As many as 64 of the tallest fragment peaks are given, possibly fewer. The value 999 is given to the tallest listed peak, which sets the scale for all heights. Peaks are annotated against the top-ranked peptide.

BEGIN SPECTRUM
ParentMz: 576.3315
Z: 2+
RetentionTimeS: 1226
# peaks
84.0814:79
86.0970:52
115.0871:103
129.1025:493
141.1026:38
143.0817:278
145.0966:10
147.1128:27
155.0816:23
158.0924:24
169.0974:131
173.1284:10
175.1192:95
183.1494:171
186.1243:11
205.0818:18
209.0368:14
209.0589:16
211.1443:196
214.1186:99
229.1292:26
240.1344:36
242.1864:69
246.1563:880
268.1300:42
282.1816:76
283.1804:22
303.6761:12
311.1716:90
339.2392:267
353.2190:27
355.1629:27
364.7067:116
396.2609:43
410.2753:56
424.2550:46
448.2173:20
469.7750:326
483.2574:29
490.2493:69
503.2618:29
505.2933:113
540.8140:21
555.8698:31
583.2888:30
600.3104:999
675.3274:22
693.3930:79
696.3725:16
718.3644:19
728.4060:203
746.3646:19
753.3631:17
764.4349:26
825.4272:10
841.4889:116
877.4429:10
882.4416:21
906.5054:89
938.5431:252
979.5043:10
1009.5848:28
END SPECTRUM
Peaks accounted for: y1 +R at 175.1192, y2 +A at 246.1563, y5 +AAD at 503.2618, y6 +P at 600.3104, y7 +K at 728.4060, y7++ at 364.7067, y8 +L at 841.4889, y9 +P at 938.5431, y9++ at 469.7750, y10 +A at 1009.5848, y10++ at 505.2933, y11++ +A at 540.8140, b2 +AA at 143.0817, b3 +A at 214.1186, b4 +P at 311.1716, b5 +L at 424.2550, b10 at 906.5054, y1-NH3 at 158.0924, y2-NH3 at 229.1292, y6-NH3 at 583.2888, a2 at 115.0871, a3 at 186.1243, a5 at 396.2609, internal AP-CO at 141.1026, internal AP at 169.0974, internal PL-CO at 183.1494, internal PL at 211.1443, internal AAP at 240.1344, internal LK at 242.1864, internal APL at 282.1816, internal PLK at 339.2392, internal AAPL at 353.2190, internal PAAD at 355.1629, internal APLK at 410.2753, imm K-NH3 at 84.0814, imm L/I at 86.0970
Top hit: AAAPLKPAADAR
P(correct): 99%
Alternatives: none found
Modifications: none
Formula: C50H86N16O15
Calculated mass: 1150.6459 Da
Matched intensity: 83%
Bonds covered: 9 of 11
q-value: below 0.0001
Protein: Cytidylate kinase (cmk, A0A0J5WMI8)
Protein positions: 190-201
Residues the ladder does not order: A8-D10

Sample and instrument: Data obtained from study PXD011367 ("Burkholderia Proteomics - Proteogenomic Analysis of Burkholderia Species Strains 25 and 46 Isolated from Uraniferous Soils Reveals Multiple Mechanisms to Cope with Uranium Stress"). Organism(s): Burkholderia sp. H5.7(2011). Conditions of this sample: strain: SRS-46; genome: SAMN08567954; material: cells; treatment: uranyl nitrate; dose: 1000 µM uranium; time: 1 day; medium: 4 M medium with 0.04% yeast extract. Digestion enzyme: trypsin. Spectra were acquired on Q Exactive.